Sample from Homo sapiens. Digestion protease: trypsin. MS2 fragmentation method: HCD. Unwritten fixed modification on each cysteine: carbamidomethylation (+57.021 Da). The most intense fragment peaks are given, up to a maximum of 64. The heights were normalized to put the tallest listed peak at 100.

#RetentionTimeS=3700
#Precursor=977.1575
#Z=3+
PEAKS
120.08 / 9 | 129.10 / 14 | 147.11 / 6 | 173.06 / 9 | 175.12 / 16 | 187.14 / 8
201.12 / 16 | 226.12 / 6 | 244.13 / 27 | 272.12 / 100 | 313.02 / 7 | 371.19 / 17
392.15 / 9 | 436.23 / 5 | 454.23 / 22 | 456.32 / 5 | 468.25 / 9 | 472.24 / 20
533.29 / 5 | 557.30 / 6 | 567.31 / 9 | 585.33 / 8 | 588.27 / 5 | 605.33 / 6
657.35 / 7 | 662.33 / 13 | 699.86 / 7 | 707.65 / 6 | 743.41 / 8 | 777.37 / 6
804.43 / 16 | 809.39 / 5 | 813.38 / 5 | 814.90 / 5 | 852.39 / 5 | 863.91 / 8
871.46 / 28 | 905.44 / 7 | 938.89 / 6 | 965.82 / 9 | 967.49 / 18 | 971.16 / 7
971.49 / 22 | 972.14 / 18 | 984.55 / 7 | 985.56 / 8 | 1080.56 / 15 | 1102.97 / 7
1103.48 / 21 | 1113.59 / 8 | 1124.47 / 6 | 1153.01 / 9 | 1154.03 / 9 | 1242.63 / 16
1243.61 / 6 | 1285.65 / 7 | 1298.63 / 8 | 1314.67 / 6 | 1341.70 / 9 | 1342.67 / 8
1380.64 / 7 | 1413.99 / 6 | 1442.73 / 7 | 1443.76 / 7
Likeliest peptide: RVESISAQLEEASSTGGFLYAQNSTKR 0.99
Modifications: none
Theoretical neutral mass: 2928.4577 Da
Source protein: Kv channel-interacting protein 4 (KCNIP4, Q6PIL6)
Neutral mass: 2928.451 Da
Peak identities:
| m/z | ion |
|---|---|
| 175.12 | y1 |
| 605.33 | y5 |
| 804.43 | y7 |
| 967.49 | y8 |
| 1080.56 | y9 |
| 1341.70 | y12 |
| 1442.73 | y13 |
| 585.33 | b5 |
| 743.41 | b7 |
| 871.46 | b8 |
| 436.23 | b8 2+ |
| 984.55 | b9 |
| 1113.59 | b10 |
| 557.30 | b10 2+ |
| 1242.63 | b11 |
| 657.35 | b12 2+ |
| 120.08 | b2-NH3 2+ |
| 567.31 | b5-H2O |
| 814.90 | b16-NH3 2+ |
| 971.16 | p-H2O 3+ |
| 971.49 | p-NH3 3+ |
| 371.19 | int. QLE |
| 985.56 | b9 iso1 |